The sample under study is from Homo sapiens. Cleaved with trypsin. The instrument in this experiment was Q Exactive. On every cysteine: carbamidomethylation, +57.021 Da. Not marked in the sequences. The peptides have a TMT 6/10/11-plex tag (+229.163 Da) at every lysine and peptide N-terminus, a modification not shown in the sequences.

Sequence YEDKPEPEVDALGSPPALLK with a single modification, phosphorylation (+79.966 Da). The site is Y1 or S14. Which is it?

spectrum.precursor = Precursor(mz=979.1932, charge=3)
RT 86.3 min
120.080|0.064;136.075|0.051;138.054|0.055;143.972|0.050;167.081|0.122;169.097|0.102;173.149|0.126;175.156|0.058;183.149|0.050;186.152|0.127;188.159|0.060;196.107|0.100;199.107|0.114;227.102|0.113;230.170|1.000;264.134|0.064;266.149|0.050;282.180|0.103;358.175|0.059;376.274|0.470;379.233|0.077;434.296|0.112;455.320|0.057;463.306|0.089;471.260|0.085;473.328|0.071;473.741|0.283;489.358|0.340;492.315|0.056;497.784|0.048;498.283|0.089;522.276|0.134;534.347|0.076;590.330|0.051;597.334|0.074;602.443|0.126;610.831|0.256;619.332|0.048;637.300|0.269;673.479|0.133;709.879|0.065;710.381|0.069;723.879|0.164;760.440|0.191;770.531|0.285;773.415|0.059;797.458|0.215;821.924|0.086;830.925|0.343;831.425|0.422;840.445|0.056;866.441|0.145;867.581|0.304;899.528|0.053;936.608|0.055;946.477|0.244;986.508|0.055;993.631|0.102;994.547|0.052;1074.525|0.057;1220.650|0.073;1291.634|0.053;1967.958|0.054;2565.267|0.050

The peptide is YEDKPEPEVDALGS[Phospho]PPALLK; the site is S14. b6++ at 610.831, b3 at 637.300 and b10++ at 830.925 can be explained by S14 but not by Y1.

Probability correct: 0.99
What each peak is:
136.075: immonium Y
169.097: PA internal
199.107: PE-CO internal
227.102: PE internal
230.170: whole tag
266.149: PPA internal
282.180: PAL internal
376.274: y1
379.233: PPAL internal
434.296: y6++
455.320: KP internal
489.358: y2
492.315: PPALL internal
497.784: b4++
522.276: b2
602.443: y3
610.831: b6++
637.300: b3
673.479: y4
723.879: b8++
770.531: y5
773.415: b9++
821.924: b10-H2O++
830.925: b10++
831.425: b10++ M+1
866.441: b11++
867.581: y6
936.608: y7-H3PO4
993.631: y8-H3PO4
1074.525: b15-H2O++
1220.650: b6